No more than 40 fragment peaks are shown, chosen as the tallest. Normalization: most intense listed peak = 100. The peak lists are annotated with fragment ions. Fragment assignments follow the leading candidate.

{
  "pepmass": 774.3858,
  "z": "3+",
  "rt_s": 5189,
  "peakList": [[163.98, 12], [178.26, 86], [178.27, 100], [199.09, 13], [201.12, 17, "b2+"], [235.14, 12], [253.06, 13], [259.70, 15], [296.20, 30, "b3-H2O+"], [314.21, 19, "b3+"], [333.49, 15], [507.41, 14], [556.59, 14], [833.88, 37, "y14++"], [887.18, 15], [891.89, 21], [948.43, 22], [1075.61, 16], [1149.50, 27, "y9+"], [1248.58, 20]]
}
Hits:
1) ISLLLDPSSFVESDMFVEHR, fairly confident, 90%
PTMs: none
Chemical formula: C104H161N25O33S
Intensity explained: 25%
Cleavages seen: 4 of 19
Residues whose order the peaks leave open: I1-S2, L4-D6, P7-V11, E12-R20

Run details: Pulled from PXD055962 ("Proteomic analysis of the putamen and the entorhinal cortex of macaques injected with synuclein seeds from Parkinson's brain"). Experimental condition: organism: Papio (baboon). Protease used: trypsin. Fragmentation was carried out by HCD, with Orbitrap Fusion Lumos as the instrument.